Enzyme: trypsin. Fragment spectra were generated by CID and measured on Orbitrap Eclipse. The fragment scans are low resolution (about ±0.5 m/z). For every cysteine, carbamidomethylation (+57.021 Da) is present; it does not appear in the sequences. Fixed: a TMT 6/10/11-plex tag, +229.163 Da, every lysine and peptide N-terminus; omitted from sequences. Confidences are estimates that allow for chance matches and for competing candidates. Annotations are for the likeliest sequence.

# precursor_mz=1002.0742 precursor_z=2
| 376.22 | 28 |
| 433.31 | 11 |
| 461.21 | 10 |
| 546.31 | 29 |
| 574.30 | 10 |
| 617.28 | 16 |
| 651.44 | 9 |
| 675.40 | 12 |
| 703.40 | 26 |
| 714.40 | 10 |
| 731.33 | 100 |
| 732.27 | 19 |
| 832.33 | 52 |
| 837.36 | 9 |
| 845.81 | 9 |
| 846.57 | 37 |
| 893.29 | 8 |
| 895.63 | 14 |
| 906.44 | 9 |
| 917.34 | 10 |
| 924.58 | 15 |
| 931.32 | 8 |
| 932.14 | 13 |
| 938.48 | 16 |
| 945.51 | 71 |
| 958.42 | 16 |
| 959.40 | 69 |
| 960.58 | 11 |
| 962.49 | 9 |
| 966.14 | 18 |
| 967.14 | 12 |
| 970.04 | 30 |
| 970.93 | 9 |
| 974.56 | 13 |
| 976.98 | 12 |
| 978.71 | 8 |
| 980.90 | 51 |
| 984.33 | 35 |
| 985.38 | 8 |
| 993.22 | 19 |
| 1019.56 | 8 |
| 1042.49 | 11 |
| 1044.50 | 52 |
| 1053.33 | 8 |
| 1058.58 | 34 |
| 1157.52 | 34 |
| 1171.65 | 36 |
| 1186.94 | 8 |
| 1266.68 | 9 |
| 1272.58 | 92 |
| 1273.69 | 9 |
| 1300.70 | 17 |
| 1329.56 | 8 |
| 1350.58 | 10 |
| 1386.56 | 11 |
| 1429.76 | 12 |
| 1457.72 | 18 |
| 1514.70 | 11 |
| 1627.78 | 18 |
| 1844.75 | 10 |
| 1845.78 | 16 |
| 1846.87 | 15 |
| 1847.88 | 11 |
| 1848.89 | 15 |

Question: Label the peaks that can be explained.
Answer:
- y1+, 376.22
- a3+, 433.31
- b3+, 461.21
- y3+, 546.31
- b4+, 574.30
- y4+, 617.28
- a5+, 675.40
- b5+, 703.40
- y5-NH3+, 714.40
- y5+, 731.33
- y5+ isotope, 732.27
- b6+, 832.33
- y6+, 846.57
- b7+, 945.51
- y7+, 959.40
- y7+ isotope, 960.58
- p-H2O++, 993.22
- b8+, 1044.50
- y8+, 1058.58
- b9+, 1157.52
- y9+, 1171.65
- b10+, 1272.58
- b10+ isotope, 1273.69
- y10+, 1300.70
- b11+, 1386.56
- y11+, 1429.76
- b12+, 1457.72
- b13+, 1514.70
- b14+, 1627.78

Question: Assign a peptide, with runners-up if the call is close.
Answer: SGSLEELVLDNAGLK (prob. 99%)

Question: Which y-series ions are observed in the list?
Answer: y1, y3, y4, y5, y6, y7, y8, y9, y10 and y11.

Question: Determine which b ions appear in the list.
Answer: b3, b4, b5, b6, b7, b8, b9, b10, b11, b12, b13 and b14.

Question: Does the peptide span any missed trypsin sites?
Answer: It has none.

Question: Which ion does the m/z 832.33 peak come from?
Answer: m/z 832.33 corresponds to b6+, i.e. the first 6 residues (SGSLEE), charge 1+.